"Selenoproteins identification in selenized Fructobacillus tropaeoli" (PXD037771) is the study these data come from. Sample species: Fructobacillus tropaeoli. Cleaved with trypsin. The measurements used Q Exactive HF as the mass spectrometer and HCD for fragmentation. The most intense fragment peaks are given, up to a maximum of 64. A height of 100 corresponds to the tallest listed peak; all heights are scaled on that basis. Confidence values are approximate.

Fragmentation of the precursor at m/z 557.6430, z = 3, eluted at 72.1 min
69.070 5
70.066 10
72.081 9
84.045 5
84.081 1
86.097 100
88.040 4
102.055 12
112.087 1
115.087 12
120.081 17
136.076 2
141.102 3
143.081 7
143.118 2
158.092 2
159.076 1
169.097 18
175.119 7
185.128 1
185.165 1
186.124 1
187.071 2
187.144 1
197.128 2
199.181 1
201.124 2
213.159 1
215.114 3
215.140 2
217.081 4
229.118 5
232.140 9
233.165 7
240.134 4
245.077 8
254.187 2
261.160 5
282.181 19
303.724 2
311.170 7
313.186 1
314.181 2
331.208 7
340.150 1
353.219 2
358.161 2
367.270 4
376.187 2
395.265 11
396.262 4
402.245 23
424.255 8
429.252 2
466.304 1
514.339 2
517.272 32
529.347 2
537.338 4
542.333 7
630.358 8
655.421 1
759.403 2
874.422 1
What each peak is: 175.119 = y1, 232.140 = y2, 331.208 = y3, 402.245 = y4, 517.272 = y5, 630.358 = y6, 759.403 = y7, 874.422 = y8, 143.081 = b2, 240.134 = b3, 311.170 = b4, 424.255 = b5, 537.338 = b6, 158.092 = y1-NH3, 215.114 = y2-NH3, 314.181 = y3-NH3, 115.087 = a2, 396.262 = a5, 141.102 = AP-CO internal, 159.076 = DA-CO internal, 169.097 = AP internal, 185.128 = AI internal, 187.071 = DA internal, 201.124 = ID-CO internal, 217.081 = DE-CO internal, 229.118 = ID internal, 233.165 = IF-CO internal, 245.077 = DE internal, 261.160 = IF internal, 282.181 = PAI internal, 340.150 = IDE-H2O internal, 353.219 = APAI internal, 358.161 = IDE internal, 376.187 = FID internal, 395.265 = PAII internal, 542.333 = PAIIF internal, 655.421 = PAIIFI internal, 70.066 = Imm-P, 72.081 = Imm-V, 84.045 = Imm-E-H2O, 86.097 = Imm-L/I, 88.040 = Imm-D, 102.055 = Imm-E, 112.087 = Imm-R-NH3, 120.081 = Imm-F
Putative IDs:
1) AAPAIIFIDEIDAVGR - 99%
Mods: none; Share of listed intensity explained: 92%; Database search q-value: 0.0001; Taxon: Fructobacillus tropaeoli; Measured neutral mass: 1669.907 Da